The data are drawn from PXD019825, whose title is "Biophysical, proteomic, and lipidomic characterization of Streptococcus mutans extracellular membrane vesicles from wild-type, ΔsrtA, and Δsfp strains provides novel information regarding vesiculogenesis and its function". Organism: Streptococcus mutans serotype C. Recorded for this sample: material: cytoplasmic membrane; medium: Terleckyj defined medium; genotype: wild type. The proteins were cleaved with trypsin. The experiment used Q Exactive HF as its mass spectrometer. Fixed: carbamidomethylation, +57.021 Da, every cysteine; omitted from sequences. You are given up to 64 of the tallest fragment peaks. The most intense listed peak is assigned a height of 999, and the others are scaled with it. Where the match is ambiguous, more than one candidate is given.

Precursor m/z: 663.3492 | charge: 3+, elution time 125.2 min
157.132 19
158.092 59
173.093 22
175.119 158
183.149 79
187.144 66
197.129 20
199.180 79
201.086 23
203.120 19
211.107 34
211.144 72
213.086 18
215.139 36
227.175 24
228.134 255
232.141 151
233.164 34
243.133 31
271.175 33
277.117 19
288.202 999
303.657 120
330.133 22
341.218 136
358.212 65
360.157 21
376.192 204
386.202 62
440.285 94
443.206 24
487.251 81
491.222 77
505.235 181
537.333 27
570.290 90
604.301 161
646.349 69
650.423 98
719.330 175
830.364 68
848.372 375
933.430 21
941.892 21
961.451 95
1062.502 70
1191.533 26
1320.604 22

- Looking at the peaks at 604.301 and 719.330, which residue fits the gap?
  The gap equals 115.029 and corresponds to aspartate (D), which has a residue mass of 115.027.

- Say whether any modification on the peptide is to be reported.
  Negative.

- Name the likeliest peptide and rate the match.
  {"VQIVPLFETIEDLDNSR": "very high"}

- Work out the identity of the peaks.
  175.119: y1, 376.192: y3, 491.222: y4, 604.301: y5, 719.330: y6, 848.372: y7, 961.451: y8, 1062.502: y9, 1191.533: y10, 228.134: b2, 341.218: b3, 440.285: b4, 537.333: b5, 650.423: b6, 158.092: y1-NH3, 830.364: y7-H2O, 1320.604: y11-H2O, 211.107: b2-NH3, 183.149: PL-CO internal, 187.144: TI-CO internal, 197.129: VP internal, 211.144: PL internal, 215.139: TI internal, 243.133: IE internal, 277.117: FE internal, 358.212: PLF internal, 487.251: PLFE internal

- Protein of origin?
  Phosphoenolpyruvate carboxylase (ppc, Q8DV10), residues 520 to 536.

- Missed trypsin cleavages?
  No missed sites.

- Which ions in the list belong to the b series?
  b2, b3, b4, b5 and b6.